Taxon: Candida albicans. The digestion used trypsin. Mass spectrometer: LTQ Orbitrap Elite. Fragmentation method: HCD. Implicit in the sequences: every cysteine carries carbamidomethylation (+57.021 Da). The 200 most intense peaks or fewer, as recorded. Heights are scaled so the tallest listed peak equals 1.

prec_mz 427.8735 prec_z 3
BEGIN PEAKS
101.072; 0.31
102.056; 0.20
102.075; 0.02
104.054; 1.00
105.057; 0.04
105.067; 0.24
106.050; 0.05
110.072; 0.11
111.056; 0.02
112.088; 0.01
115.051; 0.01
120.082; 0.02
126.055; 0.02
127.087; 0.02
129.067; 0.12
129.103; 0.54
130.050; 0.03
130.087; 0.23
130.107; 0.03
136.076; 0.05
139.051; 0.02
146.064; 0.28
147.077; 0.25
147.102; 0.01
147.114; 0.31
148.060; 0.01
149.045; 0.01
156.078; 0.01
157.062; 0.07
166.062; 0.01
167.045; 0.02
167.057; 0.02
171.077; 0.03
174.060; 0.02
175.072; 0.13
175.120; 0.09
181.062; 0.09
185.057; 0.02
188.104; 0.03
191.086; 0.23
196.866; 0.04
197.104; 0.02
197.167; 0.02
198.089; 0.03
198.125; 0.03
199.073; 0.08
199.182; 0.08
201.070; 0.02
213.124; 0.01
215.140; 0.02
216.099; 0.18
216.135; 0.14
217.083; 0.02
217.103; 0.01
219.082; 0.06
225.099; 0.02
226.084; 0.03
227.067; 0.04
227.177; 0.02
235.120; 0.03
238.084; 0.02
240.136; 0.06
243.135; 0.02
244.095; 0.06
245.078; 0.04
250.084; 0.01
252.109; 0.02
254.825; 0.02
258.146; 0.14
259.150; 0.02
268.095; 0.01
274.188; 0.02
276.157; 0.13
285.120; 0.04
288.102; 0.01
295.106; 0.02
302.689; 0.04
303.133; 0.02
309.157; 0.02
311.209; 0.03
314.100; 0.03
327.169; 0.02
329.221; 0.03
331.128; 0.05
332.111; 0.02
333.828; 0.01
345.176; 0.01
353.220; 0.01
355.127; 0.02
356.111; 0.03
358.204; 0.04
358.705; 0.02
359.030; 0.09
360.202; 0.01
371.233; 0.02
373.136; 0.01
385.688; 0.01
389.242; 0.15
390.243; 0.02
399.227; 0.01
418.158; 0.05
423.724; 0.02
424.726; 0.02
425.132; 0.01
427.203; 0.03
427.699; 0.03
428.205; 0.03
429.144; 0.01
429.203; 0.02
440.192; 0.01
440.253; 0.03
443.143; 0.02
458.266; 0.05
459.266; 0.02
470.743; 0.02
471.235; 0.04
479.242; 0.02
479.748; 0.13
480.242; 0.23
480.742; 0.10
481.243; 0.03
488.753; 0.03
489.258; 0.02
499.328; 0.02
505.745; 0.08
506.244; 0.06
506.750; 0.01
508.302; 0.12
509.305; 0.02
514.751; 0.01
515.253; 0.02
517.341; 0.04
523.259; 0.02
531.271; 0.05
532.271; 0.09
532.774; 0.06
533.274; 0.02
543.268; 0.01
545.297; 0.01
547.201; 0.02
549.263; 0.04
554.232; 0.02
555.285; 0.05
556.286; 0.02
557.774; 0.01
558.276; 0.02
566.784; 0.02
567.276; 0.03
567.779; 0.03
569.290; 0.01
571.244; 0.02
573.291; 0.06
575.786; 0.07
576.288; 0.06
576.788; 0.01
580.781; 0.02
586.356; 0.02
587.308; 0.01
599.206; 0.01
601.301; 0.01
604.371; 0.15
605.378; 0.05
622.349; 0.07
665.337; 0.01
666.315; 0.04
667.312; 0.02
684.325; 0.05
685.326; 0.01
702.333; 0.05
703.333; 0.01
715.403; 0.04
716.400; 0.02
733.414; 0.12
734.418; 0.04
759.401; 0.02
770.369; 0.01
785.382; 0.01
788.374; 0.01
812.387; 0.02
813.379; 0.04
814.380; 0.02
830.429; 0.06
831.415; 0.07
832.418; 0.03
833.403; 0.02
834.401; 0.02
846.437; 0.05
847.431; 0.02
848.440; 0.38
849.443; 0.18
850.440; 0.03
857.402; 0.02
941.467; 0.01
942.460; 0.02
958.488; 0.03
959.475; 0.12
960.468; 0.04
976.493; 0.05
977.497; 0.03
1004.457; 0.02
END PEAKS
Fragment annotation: y1 147.114; y2 276.157; y3 389.242; y4 517.341; y5 604.371; y5²⁺ 302.689; y6 733.414; y7 848.440; y8 976.493; y8²⁺ 488.753; y9²⁺ 532.271; y10²⁺ 575.786; b2 219.082; y1-H2O 129.103; y1-NH3 130.087; y2-H2O 258.146; y3-H2O 371.233; y4-H2O 499.328; y5-H2O 586.356; y6-H2O 715.403; y6-H2O²⁺ 358.204; y7-H2O 830.429; y7-NH3 831.415; y8-H2O 958.488; y8-NH3 959.475; y8-H2O²⁺ 479.748; y8-NH3²⁺ 480.242; y9-H2O²⁺ 523.259; y10-H2O²⁺ 566.784; y10-NH3²⁺ 567.276; b2-H2O 201.070; b3-H2O 288.102; a2 191.086; internal SS-CO 147.077; internal SS-H2O 157.062; internal SS 175.072; internal SQ-CO 188.104; internal SQ-H2O 198.089; internal SK-H2O 198.125; internal ES-H2O 199.073; internal LE-CO 215.140; internal SQ 216.099; internal SK 216.135; internal ES 217.083; internal DE-H2O 227.067; internal LE 243.135; internal QD 244.095; internal DE 245.078; internal SSQ-H2O 285.120; internal SSQ 303.133; internal SKL-H2O 311.209; internal DES-H2O 314.100; internal SKL 329.221; internal SQD 331.128; internal DES 332.111; internal QDE-H2O 355.127; internal QDE 373.136; internal SSQD 418.158; internal ESKL 458.266; imm Q 101.072; imm E 102.056; imm M 104.054; imm Q iso1 102.075; imm M iso1 105.057; y1-H2O iso1 130.107; internal SQ iso1 217.103; y2-H2O iso1 259.150; y6-H2O²⁺ iso1 358.705; y3 iso1 390.243; internal ESKL iso1 459.266; y8-NH3²⁺ iso1 480.742; y8-NH3²⁺ iso2 481.243; y8²⁺ iso1 489.258; y9²⁺ iso1 532.774; y9²⁺ iso2 533.274; y10-NH3²⁺ iso1 567.779; y10²⁺ iso1 576.288; y10²⁺ iso2 576.788; y5 iso1 605.378; y6 iso1 734.418; y7-NH3 iso1 832.418; y7 iso1 849.443; y7 iso2 850.440; y8 iso1 977.497
Best hit: MSSQDESKLEK
ID confidence: very high
Competing matches: none found
Theoretical neutral mass: 1280.5918 Da | Error: +5.3 ppm | Cleavages seen: 10 of 10 | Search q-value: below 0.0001 | Protein match: Pleiotropic ABC efflux transporter of multiple drugs CDR1 (CDR1, Q5ANA3) | Location: 6-16 | Measured neutral mass: 1280.599 Da